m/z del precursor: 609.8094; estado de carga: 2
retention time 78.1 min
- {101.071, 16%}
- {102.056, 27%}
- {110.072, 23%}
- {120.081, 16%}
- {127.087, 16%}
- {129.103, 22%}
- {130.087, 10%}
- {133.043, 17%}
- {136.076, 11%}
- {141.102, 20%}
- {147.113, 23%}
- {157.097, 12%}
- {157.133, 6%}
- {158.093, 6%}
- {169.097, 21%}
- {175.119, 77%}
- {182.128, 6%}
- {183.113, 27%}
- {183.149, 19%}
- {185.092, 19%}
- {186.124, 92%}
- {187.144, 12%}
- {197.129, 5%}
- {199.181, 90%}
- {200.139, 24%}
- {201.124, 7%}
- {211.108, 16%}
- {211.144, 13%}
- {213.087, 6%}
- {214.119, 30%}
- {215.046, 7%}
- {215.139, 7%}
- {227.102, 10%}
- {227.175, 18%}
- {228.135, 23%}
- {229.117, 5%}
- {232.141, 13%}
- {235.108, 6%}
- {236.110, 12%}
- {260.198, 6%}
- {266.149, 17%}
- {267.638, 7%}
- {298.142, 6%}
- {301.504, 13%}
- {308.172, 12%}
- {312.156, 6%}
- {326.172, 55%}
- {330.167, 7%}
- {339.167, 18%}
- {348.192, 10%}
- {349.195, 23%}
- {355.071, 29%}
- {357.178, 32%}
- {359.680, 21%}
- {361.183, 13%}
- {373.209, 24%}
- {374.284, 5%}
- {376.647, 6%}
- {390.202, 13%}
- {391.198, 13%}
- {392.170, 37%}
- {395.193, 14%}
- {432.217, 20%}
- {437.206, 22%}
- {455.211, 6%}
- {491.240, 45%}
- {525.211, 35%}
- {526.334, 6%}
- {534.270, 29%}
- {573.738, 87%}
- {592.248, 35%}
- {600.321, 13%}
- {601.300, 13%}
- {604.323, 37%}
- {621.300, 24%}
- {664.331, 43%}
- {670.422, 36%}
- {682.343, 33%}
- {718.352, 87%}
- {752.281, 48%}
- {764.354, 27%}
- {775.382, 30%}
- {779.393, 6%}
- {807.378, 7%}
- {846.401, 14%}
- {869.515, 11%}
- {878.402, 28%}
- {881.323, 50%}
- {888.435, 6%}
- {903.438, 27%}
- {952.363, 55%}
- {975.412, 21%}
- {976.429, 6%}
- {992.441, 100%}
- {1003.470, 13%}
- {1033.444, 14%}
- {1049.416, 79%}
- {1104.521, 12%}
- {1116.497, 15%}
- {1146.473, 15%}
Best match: LINNC[+57.0215]LVC[+57.0215]GR
Chance of being right: 99%
Modified residues: carbamidomethylation on C5 and carbamidomethylation on C8 | Molecular formula: C49H87N17O15S2 | Theoretical neutral mass: 1217.6009 Da | Precursor mass error: +2.7 ppm | Intensity explained: 23% | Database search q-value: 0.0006 | Order not fixed by the main ion series: none
Peak assignments: 133.043 Imm-C(cam), 158.093 y1-NH3, 175.119 y1, 199.181 a2, 227.175 b2, 232.141 y2, 392.170 y3, 491.240 y4, 601.300 parent-NH3 2+, 604.323 y5, 764.354 y6, 878.402 y7, 975.412 y8-NH3, 992.441 y8
Probably co-isolated: NVLGHM[+15.9949]QQGGAPSPFDR [z=3] - 214.119 b2, 534.270 y4, 621.300 y5, 718.352 y6, 903.438 y9

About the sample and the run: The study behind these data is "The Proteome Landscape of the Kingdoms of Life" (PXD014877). The sample: organism: Gallus gallus; fraction: high-pH fraction 7. enzyme=trypsin. Instrument: Q Exactive; fragmentation: HCD.